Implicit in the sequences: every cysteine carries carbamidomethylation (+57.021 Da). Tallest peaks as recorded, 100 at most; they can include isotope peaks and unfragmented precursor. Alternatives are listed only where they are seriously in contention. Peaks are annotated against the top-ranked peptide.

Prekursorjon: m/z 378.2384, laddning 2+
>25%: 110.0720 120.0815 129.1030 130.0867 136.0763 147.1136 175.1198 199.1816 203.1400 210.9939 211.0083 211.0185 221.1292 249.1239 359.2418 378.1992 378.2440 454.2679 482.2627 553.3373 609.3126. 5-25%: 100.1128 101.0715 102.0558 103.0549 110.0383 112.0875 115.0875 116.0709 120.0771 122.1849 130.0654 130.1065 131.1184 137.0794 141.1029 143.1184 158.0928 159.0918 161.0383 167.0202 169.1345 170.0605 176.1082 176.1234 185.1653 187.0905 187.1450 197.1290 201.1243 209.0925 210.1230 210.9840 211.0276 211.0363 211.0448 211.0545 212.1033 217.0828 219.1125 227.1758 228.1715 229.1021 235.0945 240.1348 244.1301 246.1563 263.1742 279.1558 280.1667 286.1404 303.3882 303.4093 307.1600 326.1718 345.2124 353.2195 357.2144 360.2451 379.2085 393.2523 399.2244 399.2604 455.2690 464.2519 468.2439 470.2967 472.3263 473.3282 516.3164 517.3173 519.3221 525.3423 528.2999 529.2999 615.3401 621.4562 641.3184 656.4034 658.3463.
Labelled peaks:
mz,ion
203.1400,y2 +LA
399.2604,y4 +PV
528.2999,y5 +E
656.4034,y6 +K
228.1715,b2 +VK
357.2144,b3 +E
454.2679,b4 +P
553.3373,b5 +V
525.3423,a5
102.0558,immonium E
455.2690,b4 isotope
Peptide matches:
* VKEPVLA: 0.50

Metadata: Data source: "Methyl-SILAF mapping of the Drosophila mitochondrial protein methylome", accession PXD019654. Source species: Drosophila melanogaster. Enzyme used for proteolysis: trypsin. Note that fragmentation was by HCD.